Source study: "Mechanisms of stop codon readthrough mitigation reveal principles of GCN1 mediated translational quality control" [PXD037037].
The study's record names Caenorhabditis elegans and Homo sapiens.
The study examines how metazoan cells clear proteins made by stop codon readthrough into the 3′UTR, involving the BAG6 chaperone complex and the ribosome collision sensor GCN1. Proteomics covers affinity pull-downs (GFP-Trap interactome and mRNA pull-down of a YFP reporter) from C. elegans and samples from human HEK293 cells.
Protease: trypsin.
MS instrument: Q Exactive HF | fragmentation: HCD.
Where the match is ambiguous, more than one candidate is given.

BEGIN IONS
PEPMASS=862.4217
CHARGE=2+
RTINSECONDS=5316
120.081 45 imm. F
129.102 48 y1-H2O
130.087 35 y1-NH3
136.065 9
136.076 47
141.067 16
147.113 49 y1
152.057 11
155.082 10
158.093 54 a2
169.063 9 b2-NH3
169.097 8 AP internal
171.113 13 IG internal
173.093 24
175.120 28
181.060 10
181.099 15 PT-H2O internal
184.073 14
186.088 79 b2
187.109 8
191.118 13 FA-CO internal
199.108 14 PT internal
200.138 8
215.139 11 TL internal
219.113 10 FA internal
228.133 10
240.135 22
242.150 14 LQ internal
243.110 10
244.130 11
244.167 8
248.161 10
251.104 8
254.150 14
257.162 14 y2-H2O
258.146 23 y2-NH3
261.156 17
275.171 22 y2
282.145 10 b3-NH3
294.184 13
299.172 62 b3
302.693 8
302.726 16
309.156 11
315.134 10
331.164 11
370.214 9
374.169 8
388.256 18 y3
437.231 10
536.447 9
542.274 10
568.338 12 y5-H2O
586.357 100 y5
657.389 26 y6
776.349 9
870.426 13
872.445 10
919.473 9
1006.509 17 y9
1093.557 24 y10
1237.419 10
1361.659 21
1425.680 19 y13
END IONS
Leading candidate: NAIGQM(+15.99)SSDFAPTLQK
Posterior probability: 0.99
Alternative assignments: -
Calculated mass: 1722.8247 Da; Precursor mass error: +2.4 ppm; Protein's organism: Caenorhabditis elegans